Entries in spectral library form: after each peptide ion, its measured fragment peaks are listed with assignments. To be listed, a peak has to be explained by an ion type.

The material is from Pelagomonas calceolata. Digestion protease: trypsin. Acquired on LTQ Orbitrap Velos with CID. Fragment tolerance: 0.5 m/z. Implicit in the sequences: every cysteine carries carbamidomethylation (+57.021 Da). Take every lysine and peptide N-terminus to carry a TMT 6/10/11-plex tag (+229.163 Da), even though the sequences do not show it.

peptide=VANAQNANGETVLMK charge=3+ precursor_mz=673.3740
- 376.3 / 29 [y1]
- 377.3 / 4 [y1 isotope]
- 449.8 / 13 [b7(2+)]
- 507.3 / 56 [y2]
- 508.3 / 11 [y2 isotope]
- 535.3 / 9 [b9(2+)]
- 599.8 / 10 [b10(2+)]
- 602.5 / 5 [y3-H2O]
- 620.4 / 66 [y3]
- 621.4 / 19 [y3 isotope]
- 641.7 / 33 [b11-H2O(2+)]
- 691.0 / 100 [b12-H2O(2+)]
- 699.9 / 25 [b12(2+)]
- 713.6 / 17 [b5]
- 719.5 / 8 [y4]
- 756.5 / 53 [b13(2+)]
- 820.6 / 10 [y5]
- 822.2 / 30 [b14(2+)]
- 827.5 / 5 [b6]
- 898.6 / 6 [b7]
- 931.7 / 7 [y6-H2O]
- 1012.6 / 5 [b8]
Est. probability: 99%